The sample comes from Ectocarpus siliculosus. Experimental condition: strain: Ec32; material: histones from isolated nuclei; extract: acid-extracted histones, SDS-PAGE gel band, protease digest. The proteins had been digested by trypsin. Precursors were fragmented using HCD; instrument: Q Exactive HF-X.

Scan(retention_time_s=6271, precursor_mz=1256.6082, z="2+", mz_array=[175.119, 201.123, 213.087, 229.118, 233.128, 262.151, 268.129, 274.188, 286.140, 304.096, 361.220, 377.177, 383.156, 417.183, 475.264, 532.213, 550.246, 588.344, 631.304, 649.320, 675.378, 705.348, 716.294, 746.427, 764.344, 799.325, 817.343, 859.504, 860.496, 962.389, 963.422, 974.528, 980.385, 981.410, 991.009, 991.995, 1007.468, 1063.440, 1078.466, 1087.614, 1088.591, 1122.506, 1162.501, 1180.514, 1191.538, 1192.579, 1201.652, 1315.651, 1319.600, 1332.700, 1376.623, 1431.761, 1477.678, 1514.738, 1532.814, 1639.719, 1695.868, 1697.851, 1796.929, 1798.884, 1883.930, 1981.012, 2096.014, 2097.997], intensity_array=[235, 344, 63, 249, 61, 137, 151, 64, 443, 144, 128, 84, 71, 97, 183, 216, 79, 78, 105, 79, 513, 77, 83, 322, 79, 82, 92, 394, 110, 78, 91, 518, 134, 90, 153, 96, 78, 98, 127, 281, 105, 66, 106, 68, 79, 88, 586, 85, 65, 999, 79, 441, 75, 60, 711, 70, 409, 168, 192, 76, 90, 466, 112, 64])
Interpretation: DLGMDPSTYTVMNLDLASLNSVR (prob. 0.99)
Molecular formula: C106H174N28O38S2; Calculated mass: 2511.1985 Da; Intensity explained: 79%; Cleavages seen: 21 of 22; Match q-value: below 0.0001; Protein: protochlorophyllide reductase (POR, D8LBZ8); Residues: 133-155; Organism: Ectocarpus siliculosus; Neutral mass: 2511.202 Da; Order not fixed by the main ion series: D1-L2
Fragment annotation: y(1) (175.119); a(2) (201.123); internal DP (213.087); b(2) (229.118); b(3)-H2O (268.129); y(2) (274.188); b(3) (286.140); internal GMD (304.096); y(3) (361.220); b(4) (417.183); y(4) (475.264); b(5) (532.213); y(5) (588.344); internal PSTYTV (649.320); y(6) (675.378); b(7) (716.294); y(7) (746.427); b(8)-H2O (799.325); b(8) (817.343); y(8) (859.504); b(9)-H2O (962.389); y(9) (974.528); y(18)^2 (991.009); b(10)-H2O (1063.440); y(10) (1087.614); b(11)-H2O (1162.501); b(11) (1180.514); y(11) (1201.652); y(12)-NH3 (1315.651); y(12) (1332.700); y(13) (1431.761); y(14) (1532.814); y(15) (1695.868); y(16) (1796.929); y(17) (1883.930); y(18) (1981.012); y(19) (2096.014)